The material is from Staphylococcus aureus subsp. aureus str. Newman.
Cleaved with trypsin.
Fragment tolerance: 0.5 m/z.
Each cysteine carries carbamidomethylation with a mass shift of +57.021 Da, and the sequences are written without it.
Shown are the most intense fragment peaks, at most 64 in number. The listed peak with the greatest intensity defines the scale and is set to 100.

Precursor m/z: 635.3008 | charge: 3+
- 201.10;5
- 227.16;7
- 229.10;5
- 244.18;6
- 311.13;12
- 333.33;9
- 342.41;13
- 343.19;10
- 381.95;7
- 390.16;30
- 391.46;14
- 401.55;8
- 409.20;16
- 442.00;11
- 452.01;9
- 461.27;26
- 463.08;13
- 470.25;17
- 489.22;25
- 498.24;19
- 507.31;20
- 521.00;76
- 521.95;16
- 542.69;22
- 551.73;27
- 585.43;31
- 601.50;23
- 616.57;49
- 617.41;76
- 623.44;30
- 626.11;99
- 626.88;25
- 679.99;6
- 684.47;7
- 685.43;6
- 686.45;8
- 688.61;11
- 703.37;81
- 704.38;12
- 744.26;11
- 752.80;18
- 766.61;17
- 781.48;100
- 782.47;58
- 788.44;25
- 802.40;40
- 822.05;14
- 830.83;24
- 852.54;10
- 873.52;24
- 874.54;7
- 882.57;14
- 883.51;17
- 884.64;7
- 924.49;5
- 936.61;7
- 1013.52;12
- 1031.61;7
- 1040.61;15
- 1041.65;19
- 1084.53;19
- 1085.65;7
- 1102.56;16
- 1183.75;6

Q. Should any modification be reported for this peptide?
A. No, none to report.

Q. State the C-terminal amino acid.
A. Lysine, K.

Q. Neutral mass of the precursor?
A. Taking the proton mass 1.00728 off the m/z and then multiplying by 3 gives 1902.881 Da.

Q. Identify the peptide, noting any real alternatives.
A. EAQAETDKSAAVSNEEPK
Assignment confidence: 99%

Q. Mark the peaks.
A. {"244.18": "y2+", "616.57": "y5+", "703.37": "y6+", "802.40": "y7+", "688.61": "y13++", "752.80": "y14++", "788.44": "y15++", "852.54": "y16++", "201.10": "b2+", "1102.56": "b11+", "551.73": "b11++", "601.50": "b12++", "766.61": "b15++", "830.83": "b16++", "227.16": "y2-NH3+", "686.45": "y6-NH3+", "311.13": "b3-H2O+", "1084.53": "b11-H2O+", "1183.75": "b12-H2O+", "822.05": "b16-H2O++", "507.31": "b10-H2O++ or y10-H2O++", "873.52": "y8+ or b8+", "1013.52": "b10-H2O+ or y10-H2O+", "704.38": "y6+ iso1", "1085.65": "b11-H2O+ iso1"}

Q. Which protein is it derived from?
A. Uncharacterized protein (NWMN_1631, A0A0H3KH29), residues 185 to 202.

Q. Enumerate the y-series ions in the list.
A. y2, y5, y6, y7, y13, y14, y15 and y16.

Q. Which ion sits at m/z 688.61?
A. m/z 688.61 is assigned as y13++, that is, the last 13 residues (TDKSAAVSNEEPK), charge 2+.

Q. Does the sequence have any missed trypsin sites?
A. 1 left uncut: after K8.